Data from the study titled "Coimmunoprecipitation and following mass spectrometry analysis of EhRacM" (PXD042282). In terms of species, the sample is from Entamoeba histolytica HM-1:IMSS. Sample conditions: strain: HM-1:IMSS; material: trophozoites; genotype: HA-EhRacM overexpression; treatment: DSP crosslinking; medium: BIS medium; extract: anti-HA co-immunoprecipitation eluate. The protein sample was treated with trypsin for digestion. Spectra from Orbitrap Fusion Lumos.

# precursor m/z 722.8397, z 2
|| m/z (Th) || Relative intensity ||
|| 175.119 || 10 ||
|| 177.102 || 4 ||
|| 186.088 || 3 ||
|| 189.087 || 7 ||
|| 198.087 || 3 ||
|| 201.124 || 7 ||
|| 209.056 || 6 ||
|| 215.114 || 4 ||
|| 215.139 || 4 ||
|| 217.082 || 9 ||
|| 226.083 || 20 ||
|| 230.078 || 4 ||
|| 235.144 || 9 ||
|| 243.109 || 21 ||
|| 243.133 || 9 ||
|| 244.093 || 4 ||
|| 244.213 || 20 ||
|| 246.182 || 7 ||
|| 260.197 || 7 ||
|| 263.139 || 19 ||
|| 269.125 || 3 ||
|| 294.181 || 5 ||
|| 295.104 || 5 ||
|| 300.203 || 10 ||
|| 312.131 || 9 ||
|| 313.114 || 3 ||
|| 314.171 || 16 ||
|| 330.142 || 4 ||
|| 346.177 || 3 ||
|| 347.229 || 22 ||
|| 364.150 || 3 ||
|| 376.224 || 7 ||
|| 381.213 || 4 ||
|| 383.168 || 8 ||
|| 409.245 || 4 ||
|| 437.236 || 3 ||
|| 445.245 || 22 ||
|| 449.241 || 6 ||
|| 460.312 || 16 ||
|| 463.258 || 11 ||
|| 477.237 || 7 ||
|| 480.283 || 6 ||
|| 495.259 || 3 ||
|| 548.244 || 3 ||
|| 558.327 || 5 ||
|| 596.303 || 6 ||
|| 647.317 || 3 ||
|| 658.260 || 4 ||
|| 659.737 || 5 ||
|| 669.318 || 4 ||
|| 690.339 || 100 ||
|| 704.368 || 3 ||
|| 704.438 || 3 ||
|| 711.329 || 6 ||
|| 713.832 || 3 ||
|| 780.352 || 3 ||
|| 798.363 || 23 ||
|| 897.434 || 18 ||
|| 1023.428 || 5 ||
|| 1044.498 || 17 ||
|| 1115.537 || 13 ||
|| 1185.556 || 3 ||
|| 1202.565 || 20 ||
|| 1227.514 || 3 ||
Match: NQSAFVSDTNSFK
Posterior probability: 99%
Also possible: none close
PTMs: none
Calculated mass: 1443.6630 Da
Organism: Entamoeba histolytica
Precursor neutral mass: 1443.665 Da
Marked peaks:
| m/z | ion |
|---|---|
| 215.11 | a2 |
| 226.08 | b2-NH3 |
| 243.11 | b2 |
| 294.18 | y2 |
| 312.13 | b3-H2O |
| 313.11 | b3-NH3 |
| 330.14 | b3 |
| 381.21 | y3 |
| 383.17 | b4-H2O |
| 495.26 | y4 |
| 548.24 | b5 |
| 596.30 | y5 |
| 647.32 | b6 |
| 711.33 | y6 |
| 713.83 | p-H2O 2+ |
| 780.35 | y7-H2O |
| 798.36 | y7 |
| 897.43 | y8 |
| 1044.50 | y9 |
| 1115.54 | y10 |
| 1185.56 | y11-NH3 |
| 1202.57 | y11 |